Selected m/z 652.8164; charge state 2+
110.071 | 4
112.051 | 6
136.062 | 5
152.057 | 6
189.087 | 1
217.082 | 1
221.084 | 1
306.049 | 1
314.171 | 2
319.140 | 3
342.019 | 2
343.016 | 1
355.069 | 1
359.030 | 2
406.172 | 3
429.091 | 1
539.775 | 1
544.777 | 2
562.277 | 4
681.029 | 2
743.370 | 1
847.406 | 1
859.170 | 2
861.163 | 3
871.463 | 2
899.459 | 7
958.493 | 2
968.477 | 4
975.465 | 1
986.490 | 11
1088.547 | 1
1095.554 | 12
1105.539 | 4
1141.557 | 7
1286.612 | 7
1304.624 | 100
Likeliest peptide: SELQREGVSHY (almost certain, 99%)
Modified residues: none; Calculated mass: 1303.6157 Da; Precursor mass error: +2.0 ppm; Matched intensity: 71%; Cleavages seen: 7 of 10; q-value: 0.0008; Protein: GPI-anchor transamidase component PIGT (PIGT, Q969N2); Organism: Homo sapiens; Observed mass: 1303.618 Da; Residues the ladder does not order: S1-E2, R5-E6, G7-V8
Interpreted peaks:
- 319.140: y(2)
- 406.172: y(3)
- 847.406: y(7)
- 975.465: y(8)
- 1088.547: y(9)
- 544.777: y(9) 2+
- 217.082: b(2)
- 743.370: b(6)
- 899.459: b(8)
- 986.490: b(9)
- 562.277: b(10) 2+
- 968.477: b(9)-H2O
- 1105.539: b(10)-H2O
- 189.087: a(2)
- 871.463: a(8)
- 958.493: a(9)
- 1304.624: precursor
- 110.071: Imm-H

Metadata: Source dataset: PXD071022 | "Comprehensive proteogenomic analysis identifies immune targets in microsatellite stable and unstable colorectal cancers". organism=Homo sapiens. HLA class I immunopeptidomics of primary colorectal tumours was combined with matched RNA-seq. The aim was to find tumour-associated and aberrantly expressed tumour-specific antigens, and to test whether microsatellite-stable tumours are antigen poor compared with microsatellite-unstable ones. Each tumour gave one immunoprecipitation, injected twice. The sample: material: primary tumor tissue (rectum); clinical group: rectum adenocarcinoma; extract: HLA class I peptides (W6/32 immunoprecipitation). The workflow contained no protease digestion step. Instrument used: Orbitrap Ascend.